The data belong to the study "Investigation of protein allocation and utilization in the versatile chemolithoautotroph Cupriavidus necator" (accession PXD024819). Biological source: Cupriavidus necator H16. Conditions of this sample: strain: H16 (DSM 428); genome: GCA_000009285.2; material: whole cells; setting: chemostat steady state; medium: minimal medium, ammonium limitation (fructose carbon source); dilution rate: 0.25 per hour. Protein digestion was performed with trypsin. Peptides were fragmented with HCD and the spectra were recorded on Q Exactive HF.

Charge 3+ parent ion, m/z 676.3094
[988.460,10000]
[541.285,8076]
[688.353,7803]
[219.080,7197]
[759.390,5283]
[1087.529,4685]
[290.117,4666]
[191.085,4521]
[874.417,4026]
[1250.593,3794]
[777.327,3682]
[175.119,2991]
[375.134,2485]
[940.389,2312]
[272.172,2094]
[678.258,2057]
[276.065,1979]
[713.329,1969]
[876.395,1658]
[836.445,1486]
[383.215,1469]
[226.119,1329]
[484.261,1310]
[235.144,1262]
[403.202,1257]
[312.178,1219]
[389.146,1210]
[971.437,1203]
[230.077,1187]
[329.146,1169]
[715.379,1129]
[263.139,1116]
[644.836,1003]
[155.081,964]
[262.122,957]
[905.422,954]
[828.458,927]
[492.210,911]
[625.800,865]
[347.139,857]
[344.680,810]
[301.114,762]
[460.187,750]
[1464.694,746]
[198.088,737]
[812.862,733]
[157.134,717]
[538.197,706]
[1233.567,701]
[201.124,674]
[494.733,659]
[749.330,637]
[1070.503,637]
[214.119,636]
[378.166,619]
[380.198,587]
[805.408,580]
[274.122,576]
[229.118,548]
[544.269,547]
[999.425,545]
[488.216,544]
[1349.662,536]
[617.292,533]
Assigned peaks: 155.081 = b2-CH4SO; 175.119 = y1; 191.085 = a2; 214.119 = int VN; 219.080 = b2; 226.119 = b3-CH4SO; 230.077 = int ND; 235.144 = int VY-CO; 262.122 = a3; 263.139 = int VY; 274.122 = int LC[+57.0215]; 276.065 = int C[+57.0215]D; 290.117 = b3; 301.114 = int NDA; 312.178 = y2; 329.146 = int VND; 344.680 = y6^2+; 375.134 = int C[+57.0215]DV; 378.166 = int DVY; 380.198 = y7^2+; 383.215 = y3; 389.146 = int LC[+57.0215]D; 403.202 = b4; 460.187 = int ALC[+57.0215]D; 484.261 = y4; 488.216 = int LC[+57.0215]DV; 492.210 = int YVND; 494.733 = y9^2+; 538.197 = int C[+57.0215]DVY; 541.285 = y5; 544.269 = y10^2+; 617.292 = y11-NH3^2+; 625.800 = y11^2+; 678.258 = b6; 688.353 = y6; 713.329 = b7-CH4SO; 749.330 = a7; 759.390 = y7; 777.327 = b7; 812.862 = y14^2+; 874.417 = y8; 876.395 = b8-CH4SO; 940.389 = b8; 971.437 = y9-NH3; 988.460 = y9; 1070.503 = y10-NH3; 1087.529 = y10; 1233.567 = y11-NH3; 1250.593 = y11; 1349.662 = y12; 1464.694 = y13
Assignment: M[+15.9949]AALC[+57.0215]DVYVNDAFGTAHR
Confidence: confident
Modifications: oxidation on M1 and carbamidomethylation on C5
Calculated monoisotopic mass: 2025.9037 Da
Matched intensity: 90%
Backbone bonds with an ion: 16 of 17
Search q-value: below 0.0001